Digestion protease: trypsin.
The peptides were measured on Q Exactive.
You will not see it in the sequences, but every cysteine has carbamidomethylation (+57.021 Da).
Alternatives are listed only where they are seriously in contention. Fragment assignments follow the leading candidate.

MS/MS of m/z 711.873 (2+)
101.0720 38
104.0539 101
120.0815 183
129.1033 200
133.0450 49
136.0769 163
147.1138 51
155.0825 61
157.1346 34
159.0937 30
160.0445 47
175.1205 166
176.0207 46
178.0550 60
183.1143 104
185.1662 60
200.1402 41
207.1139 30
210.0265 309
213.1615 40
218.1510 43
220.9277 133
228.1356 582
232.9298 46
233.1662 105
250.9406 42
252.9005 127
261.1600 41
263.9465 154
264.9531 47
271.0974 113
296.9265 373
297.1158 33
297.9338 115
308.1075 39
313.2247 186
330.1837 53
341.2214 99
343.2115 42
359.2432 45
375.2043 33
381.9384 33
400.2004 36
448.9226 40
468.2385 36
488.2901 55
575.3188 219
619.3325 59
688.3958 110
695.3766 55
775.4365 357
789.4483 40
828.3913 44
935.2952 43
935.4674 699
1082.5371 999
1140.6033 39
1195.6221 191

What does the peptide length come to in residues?
Residue count: 13.

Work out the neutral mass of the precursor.
In daltons, 1421.731, from (m/z − 1.00728) × 2.

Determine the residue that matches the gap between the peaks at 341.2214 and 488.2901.
A difference of 147.0687 is observed; it matches phenylalanine (F), residue mass 147.0684.

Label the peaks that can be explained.
175.1205: y1
359.2432: y3
575.3188: y5
775.4365: y7
468.2385: y8 2+
1082.5371: y9
1195.6221: y10
228.1356: b3
341.2214: b4
488.2901: b5
935.4674: b9
101.0720: a2
200.1402: a3
313.2247: a4
185.1662: int(VI-CO)
213.1615: int(VI)
233.1662: int(IF-CO)
261.1600: int(IF)
308.1075: int(FC)
120.0815: immonium F
133.0450: immonium C(cam)

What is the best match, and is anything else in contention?
AGVIFCSISEAIR, probability 0.99

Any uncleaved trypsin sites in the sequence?
No missed sites.

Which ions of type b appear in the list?
b3, b4, b5 and b9.

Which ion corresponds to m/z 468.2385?
m/z: 468.2385 | Ion: y8 2+ | Description: the last 8 residues (CSISEAIR), charge 2+

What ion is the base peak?
The signal at m/z 1082.5371 is annotated y9: the last 9 residues (FCSISEAIR), charge 1+.